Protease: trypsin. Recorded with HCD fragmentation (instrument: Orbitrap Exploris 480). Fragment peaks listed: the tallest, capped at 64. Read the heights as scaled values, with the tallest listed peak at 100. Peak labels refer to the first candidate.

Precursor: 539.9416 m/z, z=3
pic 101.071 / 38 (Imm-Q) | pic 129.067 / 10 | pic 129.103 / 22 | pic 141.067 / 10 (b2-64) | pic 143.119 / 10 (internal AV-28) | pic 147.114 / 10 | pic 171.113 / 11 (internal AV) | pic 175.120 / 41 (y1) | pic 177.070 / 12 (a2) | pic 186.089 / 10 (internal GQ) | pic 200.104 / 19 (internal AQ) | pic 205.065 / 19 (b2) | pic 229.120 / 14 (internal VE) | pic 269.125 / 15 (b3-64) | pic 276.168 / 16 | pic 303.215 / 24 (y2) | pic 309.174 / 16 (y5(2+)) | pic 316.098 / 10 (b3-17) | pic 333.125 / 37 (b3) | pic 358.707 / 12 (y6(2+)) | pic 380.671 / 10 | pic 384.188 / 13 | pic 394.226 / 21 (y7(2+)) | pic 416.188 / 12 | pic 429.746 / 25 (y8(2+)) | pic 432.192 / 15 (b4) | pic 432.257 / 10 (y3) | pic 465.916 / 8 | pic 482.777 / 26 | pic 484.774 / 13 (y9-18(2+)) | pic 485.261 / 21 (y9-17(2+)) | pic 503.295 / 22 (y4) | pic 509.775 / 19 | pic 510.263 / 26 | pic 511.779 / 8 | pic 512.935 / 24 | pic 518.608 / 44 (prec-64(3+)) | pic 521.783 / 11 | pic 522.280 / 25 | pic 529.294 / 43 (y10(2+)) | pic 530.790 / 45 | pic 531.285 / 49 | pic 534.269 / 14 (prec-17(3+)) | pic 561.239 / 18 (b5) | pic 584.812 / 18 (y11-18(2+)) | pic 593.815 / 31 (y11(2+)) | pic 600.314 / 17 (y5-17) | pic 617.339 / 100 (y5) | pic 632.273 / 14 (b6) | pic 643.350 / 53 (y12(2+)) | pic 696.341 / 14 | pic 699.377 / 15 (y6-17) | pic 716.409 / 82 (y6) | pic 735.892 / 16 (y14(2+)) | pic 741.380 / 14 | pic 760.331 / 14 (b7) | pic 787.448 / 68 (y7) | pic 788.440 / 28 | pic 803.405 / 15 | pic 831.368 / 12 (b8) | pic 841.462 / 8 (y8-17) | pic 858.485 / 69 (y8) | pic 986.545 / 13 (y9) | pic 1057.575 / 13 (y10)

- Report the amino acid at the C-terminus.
  R, arginine.

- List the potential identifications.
  1. M[+15.9949]GQVEAQAAVNAEKR - secure, 99%